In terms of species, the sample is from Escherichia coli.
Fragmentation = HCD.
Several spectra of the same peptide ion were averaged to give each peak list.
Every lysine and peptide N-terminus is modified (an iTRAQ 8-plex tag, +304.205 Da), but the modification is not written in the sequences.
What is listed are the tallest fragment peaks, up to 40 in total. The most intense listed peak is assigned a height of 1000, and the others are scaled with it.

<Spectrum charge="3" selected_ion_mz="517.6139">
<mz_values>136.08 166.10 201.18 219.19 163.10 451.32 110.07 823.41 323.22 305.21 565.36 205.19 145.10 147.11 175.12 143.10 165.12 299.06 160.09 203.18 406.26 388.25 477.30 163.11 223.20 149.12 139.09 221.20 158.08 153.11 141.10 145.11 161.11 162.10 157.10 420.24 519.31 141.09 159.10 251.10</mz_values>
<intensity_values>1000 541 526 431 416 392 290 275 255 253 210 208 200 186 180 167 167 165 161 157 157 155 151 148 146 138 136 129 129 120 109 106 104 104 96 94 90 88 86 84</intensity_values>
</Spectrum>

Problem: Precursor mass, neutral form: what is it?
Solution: With 1.00728 as the proton mass, (m/z − 1.00728) × 3 = 1549.820 Da.

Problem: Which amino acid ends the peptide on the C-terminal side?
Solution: Lysine, written K.

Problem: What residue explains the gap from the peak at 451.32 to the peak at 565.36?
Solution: A difference of 114.04 is observed; it matches asparagine (N), residue mass 114.04.

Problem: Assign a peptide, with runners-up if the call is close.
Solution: TASSGDYNK
Confidence: 0.99

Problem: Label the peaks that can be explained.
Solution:
136.08	imm. Y
305.21	tag ion
406.26	b1
451.32	y1
477.30	b2
565.36	y2
823.41	b6

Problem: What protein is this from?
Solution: Outer membrane protein X (ompX, P0A917), residues 74 to 82.

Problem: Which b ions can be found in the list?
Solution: b1, b2 and b6.

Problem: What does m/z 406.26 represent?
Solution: m/z 406.26 is labelled b1, which refers to the first residue (T), charge 1+.